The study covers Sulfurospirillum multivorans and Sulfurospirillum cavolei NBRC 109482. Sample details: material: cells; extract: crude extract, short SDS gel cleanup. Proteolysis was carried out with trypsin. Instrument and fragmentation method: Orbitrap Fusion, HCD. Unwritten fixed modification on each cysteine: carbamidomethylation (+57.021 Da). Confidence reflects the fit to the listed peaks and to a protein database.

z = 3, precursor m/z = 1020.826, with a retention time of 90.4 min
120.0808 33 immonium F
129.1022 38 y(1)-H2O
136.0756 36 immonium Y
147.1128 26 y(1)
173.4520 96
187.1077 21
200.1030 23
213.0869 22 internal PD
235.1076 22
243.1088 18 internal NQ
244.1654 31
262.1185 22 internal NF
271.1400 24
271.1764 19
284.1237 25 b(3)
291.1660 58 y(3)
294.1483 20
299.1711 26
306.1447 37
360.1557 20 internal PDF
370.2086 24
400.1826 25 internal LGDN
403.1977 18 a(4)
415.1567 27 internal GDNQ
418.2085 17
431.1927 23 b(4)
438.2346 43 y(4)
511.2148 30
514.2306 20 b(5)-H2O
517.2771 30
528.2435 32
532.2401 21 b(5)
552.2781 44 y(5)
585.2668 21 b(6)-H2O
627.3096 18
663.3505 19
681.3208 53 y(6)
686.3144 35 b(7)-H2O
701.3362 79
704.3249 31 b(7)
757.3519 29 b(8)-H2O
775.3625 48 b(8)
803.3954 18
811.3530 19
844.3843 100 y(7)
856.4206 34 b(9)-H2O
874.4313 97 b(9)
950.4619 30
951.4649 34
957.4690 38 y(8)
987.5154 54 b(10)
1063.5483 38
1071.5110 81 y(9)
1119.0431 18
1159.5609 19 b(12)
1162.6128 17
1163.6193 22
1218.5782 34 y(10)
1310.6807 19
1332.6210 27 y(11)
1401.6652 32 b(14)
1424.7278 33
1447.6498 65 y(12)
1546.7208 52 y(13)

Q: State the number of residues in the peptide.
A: Number of residues: 28.

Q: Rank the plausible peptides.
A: APDFTATAVLGDNQIVDNFNLYENFGSK
Posterior probability: 99%

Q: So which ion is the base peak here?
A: m/z 844.3843, ion y(7), the last 7 residues (YENFGSK), charge 1+.

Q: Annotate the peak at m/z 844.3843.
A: It is y(7) at m/z 844.3843: the last 7 residues (YENFGSK), charge 1+.